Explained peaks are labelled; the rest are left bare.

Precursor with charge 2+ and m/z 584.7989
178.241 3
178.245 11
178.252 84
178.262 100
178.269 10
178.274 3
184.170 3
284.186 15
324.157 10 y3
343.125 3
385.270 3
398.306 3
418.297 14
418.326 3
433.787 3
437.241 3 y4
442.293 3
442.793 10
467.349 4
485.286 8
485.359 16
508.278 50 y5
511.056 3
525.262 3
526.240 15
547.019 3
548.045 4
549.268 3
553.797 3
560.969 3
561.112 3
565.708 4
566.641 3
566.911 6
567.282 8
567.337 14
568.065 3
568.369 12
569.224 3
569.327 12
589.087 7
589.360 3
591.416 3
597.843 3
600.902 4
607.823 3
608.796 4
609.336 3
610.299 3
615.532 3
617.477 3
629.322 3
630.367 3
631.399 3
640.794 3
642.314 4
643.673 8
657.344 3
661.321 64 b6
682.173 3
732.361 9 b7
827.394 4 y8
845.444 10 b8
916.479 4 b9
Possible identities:
- EVIDGFAIASF: 99%
Molecular formula: C55H81N11O17; Monoisotopic mass: 1167.5812 Da; Precursor error: +1.8 ppm; Intensity explained: 25%; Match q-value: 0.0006; Protein match: Fibrosin-1-like protein (FBRSL1, Q9HCM7); Measured neutral mass: 1167.583 Da; Residues whose order the peaks leave open: E1-I3, D4-F6, S10-F11

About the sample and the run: Origin (species): Homo sapiens. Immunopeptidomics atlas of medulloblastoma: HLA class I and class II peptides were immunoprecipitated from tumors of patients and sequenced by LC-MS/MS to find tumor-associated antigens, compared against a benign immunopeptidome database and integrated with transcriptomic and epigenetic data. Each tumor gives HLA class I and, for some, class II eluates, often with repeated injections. The sample: material: brain tumor tissue; clinical group: medulloblastoma; extract: HLA class I immunoprecipitation (W6/32). Digestion protocol: none (no protease). Instrument: Orbitrap Fusion Lumos, CID.